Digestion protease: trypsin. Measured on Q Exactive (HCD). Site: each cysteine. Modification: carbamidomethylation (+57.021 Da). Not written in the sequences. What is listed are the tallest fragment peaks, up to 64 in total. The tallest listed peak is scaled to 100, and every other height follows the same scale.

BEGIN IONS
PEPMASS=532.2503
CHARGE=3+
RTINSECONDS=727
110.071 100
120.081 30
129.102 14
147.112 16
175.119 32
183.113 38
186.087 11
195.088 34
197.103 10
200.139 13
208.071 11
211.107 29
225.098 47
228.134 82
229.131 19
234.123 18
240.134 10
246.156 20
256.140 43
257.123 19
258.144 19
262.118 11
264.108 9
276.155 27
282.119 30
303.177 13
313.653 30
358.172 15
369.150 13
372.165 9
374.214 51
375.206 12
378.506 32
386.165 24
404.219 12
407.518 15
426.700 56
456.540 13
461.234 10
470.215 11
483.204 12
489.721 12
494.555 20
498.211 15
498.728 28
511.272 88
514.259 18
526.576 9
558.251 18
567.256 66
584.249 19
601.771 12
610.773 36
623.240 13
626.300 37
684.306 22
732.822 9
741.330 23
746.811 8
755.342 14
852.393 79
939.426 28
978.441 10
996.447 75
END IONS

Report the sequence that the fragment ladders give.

Precursor m/z 532.2503, charge 3+, neutral mass 1593.729 Da.

y fragments, read from the C-terminus, starting with one water and one proton (19.018):
y1 175.119: +156.101 = R
y2 246.156: +71.037 = A
y3 374.214: +128.058 = Q
y4 511.272: +137.058 = H
y5 626.300: +115.028 = D
y6 755.342: +129.042 = E
y7 852.393: +97.051 = P
y8 939.426: +87.033 = S
y9 996.447: +57.021 = G
From: last y ion; to: whole peptide (MH+); difference: 598.29 = a gap that this step does not resolve

b series, N-terminal residue first, counted from a proton (1.007):
b2 228.134: +227.127 = a gap, perhaps A + R, or L/I + N, or Q + V
b3 375.206: +147.072 = F

The complement of y 996.447 lies 224.09 from b 375.206: a gap, perhaps H + S

Reading, N- to C-terminus: <gap 227.127>F<gap 224.09>GSPEDHQAR (unresolved stretches are given as masses).

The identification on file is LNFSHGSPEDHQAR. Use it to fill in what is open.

227.127 Da is LN, whose residues add up to 227.127.
224.09 Da is SH, whose residues add up to 224.091.
Calculated mass 1593.728 Da; observed 1593.729 Da.

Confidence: very high
Peak annotations: 175.12 = y1+, 246.16 = y2+, 374.21 = y3+, 511.27 = y4+, 256.14 = y4++, 626.30 = y5+, 313.65 = y5++, 755.34 = y6+, 852.39 = y7+, 426.70 = y7++, 939.43 = y8+, 470.22 = y8++, 996.45 = y9+, 498.73 = y9++, 567.26 = y10++, 610.77 = y11++, 407.52 = y11+++, 684.31 = y12++, 456.54 = y12+++, 741.33 = y13++, 494.56 = y13+++, 228.13 = b2+, 375.21 = b3+, 229.13 = y2-NH3+, 978.44 = y9-H2O+, 489.72 = y9-H2O++, 558.25 = y10-H2O++, 601.77 = y11-H2O++, 211.11 = b2-NH3+, 358.17 = b3-NH3+, 200.14 = a2+, 526.58 = precursor-NH3+++, 195.09 = int. HG, 197.10 = int. SH-CO, 225.10 = int. SH, 234.12 = int. NF-CO, 262.12 = int. NF, 264.11 = int. SHG-H2O, 282.12 = int. SHG, 369.15 = int. SHGS, 372.17 = int. FSH, 110.07 = Imm-H, 120.08 = Imm-F